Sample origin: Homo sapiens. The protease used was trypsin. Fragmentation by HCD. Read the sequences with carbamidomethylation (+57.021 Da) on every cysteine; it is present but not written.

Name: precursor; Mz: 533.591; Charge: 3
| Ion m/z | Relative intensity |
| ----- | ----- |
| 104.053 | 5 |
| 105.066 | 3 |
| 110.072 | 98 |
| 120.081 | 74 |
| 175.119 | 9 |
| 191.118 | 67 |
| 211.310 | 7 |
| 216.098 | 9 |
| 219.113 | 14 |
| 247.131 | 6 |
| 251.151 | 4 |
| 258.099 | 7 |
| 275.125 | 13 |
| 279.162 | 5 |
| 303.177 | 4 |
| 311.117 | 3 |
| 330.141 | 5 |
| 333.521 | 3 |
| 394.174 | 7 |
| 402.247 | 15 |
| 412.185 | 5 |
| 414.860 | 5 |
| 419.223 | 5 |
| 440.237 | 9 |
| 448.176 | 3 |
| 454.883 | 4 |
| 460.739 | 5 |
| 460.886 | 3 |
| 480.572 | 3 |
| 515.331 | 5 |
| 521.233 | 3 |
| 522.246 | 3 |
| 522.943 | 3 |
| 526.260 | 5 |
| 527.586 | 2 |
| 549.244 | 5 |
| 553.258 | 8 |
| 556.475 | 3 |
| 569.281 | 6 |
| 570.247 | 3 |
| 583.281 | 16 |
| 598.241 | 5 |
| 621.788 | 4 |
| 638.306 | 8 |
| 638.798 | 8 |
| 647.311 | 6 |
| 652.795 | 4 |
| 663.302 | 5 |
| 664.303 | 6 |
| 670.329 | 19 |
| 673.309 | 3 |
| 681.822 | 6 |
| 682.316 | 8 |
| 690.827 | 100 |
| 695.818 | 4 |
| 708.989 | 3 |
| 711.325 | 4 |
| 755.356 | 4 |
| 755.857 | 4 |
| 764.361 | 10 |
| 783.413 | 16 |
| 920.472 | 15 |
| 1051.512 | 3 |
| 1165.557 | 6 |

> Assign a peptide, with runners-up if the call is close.
AFSQNMHLTEHQR
Posterior probability: 0.99

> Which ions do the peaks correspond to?
104.05 → Imm-M
110.07 → Imm-H
120.08 → Imm-F
175.12 → y1+
191.12 → a2+
216.10 → int(SQ)
219.11 → b2+
251.15 → int(HL)
303.18 → y2+
330.14 → int(SQN)
440.24 → y3+
460.74 → y7++
460.89 → y11+++
526.26 → y8++
527.59 → p-H2O+++
569.28 → y4+
583.28 → y9++
638.31 → y10-H2O++
638.80 → y10-NH3++
647.31 → y10++
670.33 → y5+
681.82 → y11-H2O++
682.32 → y11-NH3++
690.83 → y11++
755.36 → y12-H2O++
755.86 → y12-H2O++ isotope
764.36 → y12++
783.41 → y6+
920.47 → y7+
1051.51 → y8+
1165.56 → y9+